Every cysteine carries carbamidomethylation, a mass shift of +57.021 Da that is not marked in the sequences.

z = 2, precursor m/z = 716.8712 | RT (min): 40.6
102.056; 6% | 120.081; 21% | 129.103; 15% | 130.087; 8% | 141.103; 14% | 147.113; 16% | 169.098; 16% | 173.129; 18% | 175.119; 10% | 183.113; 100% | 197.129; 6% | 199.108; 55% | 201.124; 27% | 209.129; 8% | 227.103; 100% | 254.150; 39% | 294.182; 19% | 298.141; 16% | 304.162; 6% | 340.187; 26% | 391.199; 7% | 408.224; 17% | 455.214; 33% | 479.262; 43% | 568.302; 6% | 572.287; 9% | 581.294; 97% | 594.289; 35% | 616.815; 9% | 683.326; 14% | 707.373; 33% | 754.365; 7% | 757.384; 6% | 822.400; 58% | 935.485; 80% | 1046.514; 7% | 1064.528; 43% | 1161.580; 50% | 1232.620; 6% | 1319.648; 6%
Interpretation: LSAPELDIDANFK
Reliability: very strong
Lower-ranked matches: -
PTMs: none | Molecular formula: C64H101N15O22 | Calculated monoisotopic mass: 1431.7246 Da | Intensity explained: 96% | Cleavages seen: 12 of 12 | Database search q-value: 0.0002 | Observed mass: 1431.728 Da | Order not fixed by the main ion series: none
Marked peaks: [(227.103, "int(PE)"), (183.113, "b2-H2O"), (581.294, "y10++"), (935.485, "y8"), (822.400, "y7"), (199.108, "int(PE-CO)"), (1161.580, "y10"), (479.262, "y4"), (1064.528, "y9"), (254.150, "b3-H2O"), (594.289, "y5"), (455.214, "int(PELD)"), (707.373, "y6"), (201.124, "b2"), (340.187, "int(PEL)"), (120.081, "F immonium"), (294.182, "y2"), (173.129, "a2"), (408.224, "y3"), (169.098, "int(AP)"), (147.113, "y1"), (298.141, "int(APE)"), (129.103, "y1-H2O"), (141.103, "int(AP-CO)"), (683.326, "int(PELDID)"), (572.287, "y10-H2O++"), (616.815, "y11++"), (130.087, "y1-NH3"), (391.199, "y3-NH3"), (1046.514, "y9-H2O"), (1232.620, "y11"), (102.056, "E immonium"), (1319.648, "y12"), (568.302, "int(PELDI)")]

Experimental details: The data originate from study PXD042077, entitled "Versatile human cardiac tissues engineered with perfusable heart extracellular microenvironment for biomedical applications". The biological material was derived from Sus scrofa domesticus. Sample conditions: material: decellularized heart extracellular matrix hydrogel. The digesting enzyme was trypsin. The peptide ions were fragmented by HCD; the mass spectrometer was Q Exactive HF.